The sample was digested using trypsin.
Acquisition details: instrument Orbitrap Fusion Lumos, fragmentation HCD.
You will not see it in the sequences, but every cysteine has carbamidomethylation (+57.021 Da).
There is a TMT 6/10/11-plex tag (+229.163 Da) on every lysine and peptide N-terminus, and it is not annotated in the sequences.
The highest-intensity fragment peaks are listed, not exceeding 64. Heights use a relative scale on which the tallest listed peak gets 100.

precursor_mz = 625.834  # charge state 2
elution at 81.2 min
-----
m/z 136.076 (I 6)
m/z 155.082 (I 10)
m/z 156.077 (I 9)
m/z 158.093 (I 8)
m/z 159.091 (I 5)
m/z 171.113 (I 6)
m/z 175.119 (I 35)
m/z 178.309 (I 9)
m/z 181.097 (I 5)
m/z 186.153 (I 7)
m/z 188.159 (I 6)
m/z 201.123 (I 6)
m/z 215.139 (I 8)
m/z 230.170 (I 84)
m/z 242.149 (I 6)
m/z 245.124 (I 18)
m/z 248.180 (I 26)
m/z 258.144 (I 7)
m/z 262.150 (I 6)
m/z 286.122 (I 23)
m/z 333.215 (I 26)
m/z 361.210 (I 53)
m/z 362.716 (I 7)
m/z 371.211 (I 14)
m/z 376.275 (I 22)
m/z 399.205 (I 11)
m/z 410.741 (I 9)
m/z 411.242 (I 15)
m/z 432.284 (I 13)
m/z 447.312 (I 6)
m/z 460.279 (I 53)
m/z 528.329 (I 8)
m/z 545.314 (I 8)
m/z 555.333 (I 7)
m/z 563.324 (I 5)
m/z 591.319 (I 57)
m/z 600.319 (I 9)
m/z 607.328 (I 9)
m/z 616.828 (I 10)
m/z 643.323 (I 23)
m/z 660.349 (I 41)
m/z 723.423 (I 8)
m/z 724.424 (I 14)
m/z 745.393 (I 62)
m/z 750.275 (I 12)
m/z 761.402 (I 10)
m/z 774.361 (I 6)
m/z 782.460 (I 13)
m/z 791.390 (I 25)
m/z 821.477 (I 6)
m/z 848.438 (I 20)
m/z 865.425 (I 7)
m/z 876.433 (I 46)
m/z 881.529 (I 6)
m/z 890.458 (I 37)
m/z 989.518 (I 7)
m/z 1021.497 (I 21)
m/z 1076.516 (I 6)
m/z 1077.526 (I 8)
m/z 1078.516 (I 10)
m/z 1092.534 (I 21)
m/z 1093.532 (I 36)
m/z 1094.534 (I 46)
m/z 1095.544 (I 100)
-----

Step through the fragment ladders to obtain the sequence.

The precursor, m/z 625.834 with charge state 2+, has neutral mass 1249.653 Da.

In the y series, reading runs from the C-terminus and begins at water plus a proton (19.018):
y1 175.119: +156.101 = R
y2 262.150: +87.031 = S
y ion 660.349: +398.199 = a stretch that the mass alone does not identify
y ion 791.390: +131.041 = M
y ion 890.458: +99.068 = V
MH+ minus the last y ion: 360.20 = M with the terminal +229.16

b series, N-terminal end first, starting from the mass of a proton (1.007):
b1 361.210: +360.203 = M with the terminal +229.16
b2 460.279: +99.069 = V
b3 591.319: +131.040 = M
b5 745.393: +154.074 = a gap that may be G + P (this step gives no order)
b6 876.433: +131.040 = M
b7 989.518: +113.085 = L/I
Step from the last b ion to MH+ less water: 243.13 = a gap that may be R + S (this step gives no order)

So far the sequence reads MVM{154.074}MLSR, with masses in place of the unread parts. L is written for L/I.

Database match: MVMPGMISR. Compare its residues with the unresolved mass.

- PG: calculated 154.074, observed 154.074
Whole peptide: calculated 1249.655 Da, measured 1249.653.

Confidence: 0.99
Peak assignments:
ion	m/z
internal PG	155.082
y1-NH3	158.093
y1	175.119
internal IS	201.123
tag ion	230.170
y2-NH3	245.124
y2	262.150
internal MPG	286.122
a1	333.215
b1	361.210
internal PGMI	399.205
a2	432.284
b2	460.279
a3	563.324
b3	591.319
precursor-H2O++	616.828
y6-NH3	643.323
y6	660.349
b5	745.393
y7-NH3	774.361
y7	791.390
a6	848.438
b6	876.433
y8	890.458
b7	989.518